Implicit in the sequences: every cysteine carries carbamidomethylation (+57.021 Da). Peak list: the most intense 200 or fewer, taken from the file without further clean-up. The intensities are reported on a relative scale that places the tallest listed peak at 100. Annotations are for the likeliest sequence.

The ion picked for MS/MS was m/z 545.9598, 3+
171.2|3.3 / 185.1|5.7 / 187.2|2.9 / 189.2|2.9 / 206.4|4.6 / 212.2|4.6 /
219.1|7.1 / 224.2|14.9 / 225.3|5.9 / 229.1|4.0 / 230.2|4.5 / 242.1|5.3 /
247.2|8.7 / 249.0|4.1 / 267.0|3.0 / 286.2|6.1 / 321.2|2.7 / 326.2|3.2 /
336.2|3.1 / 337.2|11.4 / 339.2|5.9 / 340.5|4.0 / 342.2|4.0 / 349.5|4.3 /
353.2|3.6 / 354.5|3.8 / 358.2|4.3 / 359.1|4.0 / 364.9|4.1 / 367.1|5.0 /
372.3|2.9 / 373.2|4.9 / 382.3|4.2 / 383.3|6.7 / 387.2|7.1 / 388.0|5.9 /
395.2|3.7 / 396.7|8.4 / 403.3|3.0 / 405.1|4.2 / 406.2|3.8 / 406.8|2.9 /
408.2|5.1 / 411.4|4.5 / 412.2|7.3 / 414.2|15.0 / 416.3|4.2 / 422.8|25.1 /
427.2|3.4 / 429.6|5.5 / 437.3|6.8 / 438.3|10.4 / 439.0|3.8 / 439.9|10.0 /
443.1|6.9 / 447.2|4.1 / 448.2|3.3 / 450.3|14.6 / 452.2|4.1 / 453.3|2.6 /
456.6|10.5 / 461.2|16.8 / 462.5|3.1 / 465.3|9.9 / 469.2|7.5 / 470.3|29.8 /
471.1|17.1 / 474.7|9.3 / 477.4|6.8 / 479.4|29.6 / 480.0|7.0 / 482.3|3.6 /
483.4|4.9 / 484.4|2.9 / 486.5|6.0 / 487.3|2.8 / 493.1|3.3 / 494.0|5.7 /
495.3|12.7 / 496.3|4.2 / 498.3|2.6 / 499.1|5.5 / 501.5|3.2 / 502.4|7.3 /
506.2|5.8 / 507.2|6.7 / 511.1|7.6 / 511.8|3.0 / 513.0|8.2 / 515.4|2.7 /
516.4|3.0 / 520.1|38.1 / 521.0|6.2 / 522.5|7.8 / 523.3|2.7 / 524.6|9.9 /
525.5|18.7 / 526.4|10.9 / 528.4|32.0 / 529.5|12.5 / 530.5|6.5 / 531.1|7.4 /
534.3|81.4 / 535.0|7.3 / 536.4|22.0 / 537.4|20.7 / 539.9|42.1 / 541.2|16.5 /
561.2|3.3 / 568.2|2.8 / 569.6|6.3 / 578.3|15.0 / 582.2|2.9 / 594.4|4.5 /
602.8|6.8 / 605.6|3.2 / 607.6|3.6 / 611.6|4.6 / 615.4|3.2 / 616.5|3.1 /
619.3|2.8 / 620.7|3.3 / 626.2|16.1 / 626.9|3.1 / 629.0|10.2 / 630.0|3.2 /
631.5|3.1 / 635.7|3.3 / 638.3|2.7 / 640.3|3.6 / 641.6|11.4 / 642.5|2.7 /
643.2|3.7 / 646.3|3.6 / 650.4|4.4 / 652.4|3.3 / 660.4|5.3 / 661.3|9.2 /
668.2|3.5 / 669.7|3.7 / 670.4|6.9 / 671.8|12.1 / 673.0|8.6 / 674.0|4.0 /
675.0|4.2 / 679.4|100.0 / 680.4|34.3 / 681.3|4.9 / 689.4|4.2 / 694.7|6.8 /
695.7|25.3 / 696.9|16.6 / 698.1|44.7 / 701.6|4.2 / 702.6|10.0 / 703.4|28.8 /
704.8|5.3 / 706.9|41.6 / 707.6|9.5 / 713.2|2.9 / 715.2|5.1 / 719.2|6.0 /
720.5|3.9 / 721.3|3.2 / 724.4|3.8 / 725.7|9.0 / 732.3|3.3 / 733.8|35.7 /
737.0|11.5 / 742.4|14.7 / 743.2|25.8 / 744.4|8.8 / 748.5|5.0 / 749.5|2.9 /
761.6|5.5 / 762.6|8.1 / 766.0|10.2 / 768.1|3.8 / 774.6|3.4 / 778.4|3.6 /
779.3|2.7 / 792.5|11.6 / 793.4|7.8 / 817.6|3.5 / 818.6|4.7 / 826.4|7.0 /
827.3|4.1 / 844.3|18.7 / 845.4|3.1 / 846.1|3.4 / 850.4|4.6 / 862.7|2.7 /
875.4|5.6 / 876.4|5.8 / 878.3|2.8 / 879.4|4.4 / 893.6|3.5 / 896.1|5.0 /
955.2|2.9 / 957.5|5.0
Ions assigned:
- 224.2: y2
- 337.2: y3
- 450.3: y4
- 578.3: y5
- 679.4: y6
- 792.5: y7
- 396.7: y7(2+)
- 743.2: b7
- 844.3: b8
- 422.8: b8(2+)
- 479.4: b9(2+)
- 742.4: b14(2+)
- 661.3: y6-H2O
- 470.3: b9-H2O(2+)
- 539.9: p-H2O(3+)
- 680.4: y6 13C
- 744.4: b7 13C
- 845.4: b8 13C
Top hit: SHDTTSNTLTQLLAK(+6.02)
How sure: 99%
PTMs: a heavy SILAC label on K15 | Theoretical neutral mass: 1634.8571 Da | Intensity explained: 24% | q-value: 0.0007 | From protein: Caveolae-associated protein 3 (Cavin3, Q91VJ2) | Position in protein: 70-84

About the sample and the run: The sample was obtained from Mus musculus. Recorded for this sample: treatment: pulsed SILAC heavy lysine diet. Digested with trypsin. Ions fragmented via CID. Low-resolution MS/MS; allow 0.5 m/z on fragment masses.